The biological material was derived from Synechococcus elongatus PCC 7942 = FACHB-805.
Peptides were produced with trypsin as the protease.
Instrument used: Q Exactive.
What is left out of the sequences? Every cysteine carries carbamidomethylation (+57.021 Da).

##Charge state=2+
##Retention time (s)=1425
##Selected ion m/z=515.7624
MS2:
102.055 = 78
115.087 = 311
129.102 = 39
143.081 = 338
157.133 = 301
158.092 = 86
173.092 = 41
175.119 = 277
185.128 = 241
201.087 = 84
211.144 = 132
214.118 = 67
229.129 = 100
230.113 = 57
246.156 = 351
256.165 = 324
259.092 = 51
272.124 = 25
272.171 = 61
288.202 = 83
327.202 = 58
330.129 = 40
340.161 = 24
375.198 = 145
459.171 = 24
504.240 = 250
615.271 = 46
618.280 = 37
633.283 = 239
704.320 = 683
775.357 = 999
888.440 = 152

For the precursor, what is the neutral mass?
Taking the proton mass 1.00728 off the m/z and then multiplying by 2 gives 1029.510 Da.

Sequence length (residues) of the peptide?
Length: 10 residues.

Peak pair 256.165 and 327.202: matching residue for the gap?
The residue mass of alanine (A) is 71.037, which matches the gap of 71.037.

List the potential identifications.
AAIAAEEEAR
Confidence in the match: 99%

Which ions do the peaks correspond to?
102.055 imm(E) | 115.087 a2 | 143.081 b2 | 157.133 internal AI-CO | 158.092 y1-NH3 | 173.092 internal AE-CO | 175.119 y1 | 185.128 internal AI | 201.087 internal AE | 229.129 y2-NH3 | 246.156 y2 | 256.165 b3 | 259.092 internal EE | 272.124 internal AAE | 327.202 b4 | 330.129 internal AEE | 375.198 y3 | 459.171 internal AEEE | 504.240 y4 | 615.271 y5-H2O | 633.283 y5 | 704.320 y6 | 775.357 y7 | 888.440 y8

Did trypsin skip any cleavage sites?
No.